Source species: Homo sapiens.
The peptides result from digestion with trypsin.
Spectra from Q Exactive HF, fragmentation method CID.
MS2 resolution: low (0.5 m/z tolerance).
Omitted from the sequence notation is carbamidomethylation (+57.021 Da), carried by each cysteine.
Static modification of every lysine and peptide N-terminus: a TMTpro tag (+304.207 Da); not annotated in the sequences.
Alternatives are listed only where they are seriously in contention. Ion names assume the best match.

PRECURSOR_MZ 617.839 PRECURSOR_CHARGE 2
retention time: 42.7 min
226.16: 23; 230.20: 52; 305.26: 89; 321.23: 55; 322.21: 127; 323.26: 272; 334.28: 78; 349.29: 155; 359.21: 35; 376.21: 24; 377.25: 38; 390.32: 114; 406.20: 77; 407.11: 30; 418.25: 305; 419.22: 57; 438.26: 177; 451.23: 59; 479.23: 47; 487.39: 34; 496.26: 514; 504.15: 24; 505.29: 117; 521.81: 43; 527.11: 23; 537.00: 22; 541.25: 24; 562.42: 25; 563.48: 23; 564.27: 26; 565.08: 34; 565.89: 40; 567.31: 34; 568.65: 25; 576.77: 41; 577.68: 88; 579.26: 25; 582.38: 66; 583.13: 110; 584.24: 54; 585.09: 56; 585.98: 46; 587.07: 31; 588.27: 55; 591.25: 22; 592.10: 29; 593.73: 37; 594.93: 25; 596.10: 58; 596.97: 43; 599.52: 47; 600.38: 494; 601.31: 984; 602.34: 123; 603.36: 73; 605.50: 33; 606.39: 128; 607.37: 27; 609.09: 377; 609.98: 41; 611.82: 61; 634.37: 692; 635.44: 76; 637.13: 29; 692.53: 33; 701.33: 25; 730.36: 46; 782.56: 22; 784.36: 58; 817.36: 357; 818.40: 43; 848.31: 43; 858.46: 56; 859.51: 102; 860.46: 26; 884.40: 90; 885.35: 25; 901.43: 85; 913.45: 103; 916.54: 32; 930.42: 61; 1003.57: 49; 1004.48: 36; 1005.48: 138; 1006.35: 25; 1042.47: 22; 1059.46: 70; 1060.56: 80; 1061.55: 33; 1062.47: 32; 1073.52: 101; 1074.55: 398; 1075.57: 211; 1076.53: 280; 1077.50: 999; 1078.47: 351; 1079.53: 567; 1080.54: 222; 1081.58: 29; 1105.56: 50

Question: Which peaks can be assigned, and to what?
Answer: y(4)+ 376.21, y(5)+ 504.15, y(6)+ 601.31, y(7)+ 730.36, y(8)+ 817.36, b(1)+ 418.25, b(2)+ 505.29, b(3)+ 634.37, b(5)+ 859.51, b(6)+ 916.54, b(7)+ 1003.57, b(8)+ 1060.56, b(2)-H2O+ 487.39, b(8)-H2O+ 1042.47, a(1)+ 390.32, a(3)+ 606.39, prec-H2O++ 609.09, b(1)+ 13C 419.22, y(6)+ 13C 602.34, b(3)+ 13C 635.44, y(8)+ 13C 818.40, b(5)+ 13C 860.46, b(7)+ 13C 1004.48, b(8)+ 13C 1061.55

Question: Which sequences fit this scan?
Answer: LSEPQGSGR [99%]